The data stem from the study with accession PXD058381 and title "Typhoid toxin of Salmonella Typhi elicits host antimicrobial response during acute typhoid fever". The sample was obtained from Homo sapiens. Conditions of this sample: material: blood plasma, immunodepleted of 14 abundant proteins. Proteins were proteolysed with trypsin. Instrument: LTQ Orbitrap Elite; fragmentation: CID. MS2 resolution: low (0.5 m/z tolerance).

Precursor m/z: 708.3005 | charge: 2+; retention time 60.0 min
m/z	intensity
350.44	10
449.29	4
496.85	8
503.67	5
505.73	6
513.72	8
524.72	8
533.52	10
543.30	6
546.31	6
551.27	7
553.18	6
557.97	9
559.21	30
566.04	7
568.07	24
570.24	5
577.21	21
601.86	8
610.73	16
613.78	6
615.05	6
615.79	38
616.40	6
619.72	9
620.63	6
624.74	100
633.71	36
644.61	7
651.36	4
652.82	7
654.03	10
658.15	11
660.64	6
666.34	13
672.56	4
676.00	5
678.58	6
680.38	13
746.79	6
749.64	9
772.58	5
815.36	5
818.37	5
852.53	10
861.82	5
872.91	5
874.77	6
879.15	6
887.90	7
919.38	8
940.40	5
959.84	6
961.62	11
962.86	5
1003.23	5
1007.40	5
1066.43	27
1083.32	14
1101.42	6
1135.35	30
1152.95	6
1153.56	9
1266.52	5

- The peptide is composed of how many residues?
  11 residues in total.

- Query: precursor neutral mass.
  1414.586 Da [(m/z − 1.00728) × 2].

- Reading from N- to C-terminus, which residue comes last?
  Methionine, i.e. M.

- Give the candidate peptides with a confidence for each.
  - RQEEDC(cam)TFSIM (firm)

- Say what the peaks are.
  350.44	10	y3
449.29	4	?
496.85	8	?
503.67	5	?
505.73	6	?
513.72	8	?
524.72	8	?
533.52	10	?
543.30	6	b4
546.31	6	?
551.27	7	?
553.18	6	?
557.97	9	?
559.21	30	?
566.04	7	?
568.07	24	?
570.24	5	?
577.21	21	b9++
601.86	8	?
610.73	16	?
613.78	6	?
615.05	6	?
615.79	38	?
616.40	6	?
619.72	9	?
620.63	6	?
624.74	100	b10-H2O++
633.71	36	b10++
644.61	7	?
651.36	4	?
652.82	7	?
654.03	10	?
658.15	11	b5
660.64	6	?
666.34	13	?
672.56	4	?
676.00	5	?
678.58	6	?
680.38	13	?
746.79	6	?
749.64	9	?
772.58	5	?
815.36	5	?
818.37	5	b6
852.53	10	?
861.82	5	?
872.91	5	?
874.77	6	?
879.15	6	?
887.90	7	?
919.38	8	b7
940.40	5	?
959.84	6	?
961.62	11	?
962.86	5	?
1003.23	5	?
1007.40	5	?
1066.43	27	b8
1083.32	14	?
1101.42	6	?
1135.35	30	b9-H2O
1152.95	6	?
1153.56	9	b9
1266.52	5	b10

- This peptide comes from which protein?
  Complement component C6 (C6, P13671), residues 606 to 616.

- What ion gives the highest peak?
  At m/z 624.74 the ion is b10-H2O++, which denotes the first 10 residues (RQEEDCTFSI), charge 2+ after loss of water.